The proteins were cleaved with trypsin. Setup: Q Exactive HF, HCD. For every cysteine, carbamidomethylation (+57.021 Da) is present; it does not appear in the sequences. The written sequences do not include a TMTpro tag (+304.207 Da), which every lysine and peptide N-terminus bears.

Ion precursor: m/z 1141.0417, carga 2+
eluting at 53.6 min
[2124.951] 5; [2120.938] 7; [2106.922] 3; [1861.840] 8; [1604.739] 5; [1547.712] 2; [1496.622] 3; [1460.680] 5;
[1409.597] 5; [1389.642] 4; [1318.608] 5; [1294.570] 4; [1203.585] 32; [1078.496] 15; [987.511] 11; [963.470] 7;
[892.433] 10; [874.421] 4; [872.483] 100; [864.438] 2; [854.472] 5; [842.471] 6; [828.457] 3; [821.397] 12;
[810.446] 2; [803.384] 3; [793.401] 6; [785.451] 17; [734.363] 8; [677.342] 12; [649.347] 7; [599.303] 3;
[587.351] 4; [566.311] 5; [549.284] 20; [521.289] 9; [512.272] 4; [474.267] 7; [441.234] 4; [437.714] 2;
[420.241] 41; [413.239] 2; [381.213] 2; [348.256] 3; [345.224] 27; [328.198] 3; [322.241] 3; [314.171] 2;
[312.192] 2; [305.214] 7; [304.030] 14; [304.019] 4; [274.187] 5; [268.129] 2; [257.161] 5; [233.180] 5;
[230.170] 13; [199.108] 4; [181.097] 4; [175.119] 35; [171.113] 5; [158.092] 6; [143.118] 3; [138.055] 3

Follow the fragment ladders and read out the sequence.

Precursor m/z = 1141.0417, charge = 2+, neutral mass = 2280.069 Da.

The y series is read from the C-terminus and starts from water plus a proton (19.018):
y1 175.119: +156.101 = R
y2 274.187: +99.068 = V
y3 345.224: +71.037 = A
y4 474.267: +129.043 = E
y5 587.351: +113.084 = L/I
y7 785.451: +198.100 = a gap that may be P + T (this step gives no order)
y8 872.483: +87.032 = S
y9 987.511: +115.028 = D
y11 1203.585: +216.074 = a gap that may be D + T, or E + S (this step gives no order)
y12 1318.608: +115.023 = D
y13 1389.642: +71.034 = A
y14 1460.680: +71.038 = A
y15 1547.712: +87.032 = S
y16 1604.739: +57.027 = G
y18 1861.840: +257.101 = a gap that may be A + W, or C(+57.02) + P, or E + Q (this step gives no order)
From the final y ion to the full peptide (MH+): 419.24 = D with the terminal +304.21

b series, read from the N-terminus, starting from a proton (1.007):
b1 420.241: +419.234 = D with the terminal +304.21
b2 549.284: +129.043 = E
b3 677.342: +128.058 = Q
b4 734.363: +57.021 = G
b5 821.397: +87.034 = S
b6 892.433: +71.036 = A
b7 963.470: +71.037 = A
b8 1078.496: +115.026 = D
b10 1294.570: +216.074 = a gap that may be D + T, or E + S (this step gives no order)
b11 1409.597: +115.027 = D
b12 1496.622: +87.025 = S

Combined: DEQGSAAD<216.074>DS<198.100>LEAVR. These steps give only the mass of each gap. I and L are not distinguished.

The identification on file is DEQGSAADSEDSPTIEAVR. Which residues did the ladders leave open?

The gap of 216.074 is SE, calculated 216.075.
The gap of 198.100 is PT, calculated 198.100.
Total: 2280.068 Da calculated, 2280.069 Da from the precursor.

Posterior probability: 0.99
Ions assigned: 143.118 = AV-CO internal; 158.092 = y1-NH3; 171.113 = AV internal; 175.119 = y1; 181.097 = PT-H2O internal; 199.108 = PT internal; 257.161 = y2-NH3; 274.187 = y2; 305.214 = intact tag; 312.192 = PTI internal; 314.171 = IEA internal; 328.198 = y3-NH3; 345.224 = y3; 413.239 = IEAV internal; 420.241 = b1; 441.234 = PTIE internal; 474.267 = y4; 512.272 = PTIEA internal; 521.289 = a2; 549.284 = b2; 587.351 = y5; 649.347 = a3; 677.342 = b3; 734.363 = b4; 785.451 = y7; 793.401 = a5; 803.384 = b5-H2O; 821.397 = b5; 854.472 = y8-H2O; 864.438 = a6; 872.483 = y8; 874.421 = b6-H2O; 892.433 = b6; 963.470 = b7; 987.511 = y9; 1078.496 = b8; 1203.585 = y11; 1294.570 = b10; 1318.608 = y12; 1389.642 = y13; 1409.597 = b11; 1460.680 = y14; 1496.622 = b12; 1547.712 = y15; 1604.739 = y16; 1861.840 = y18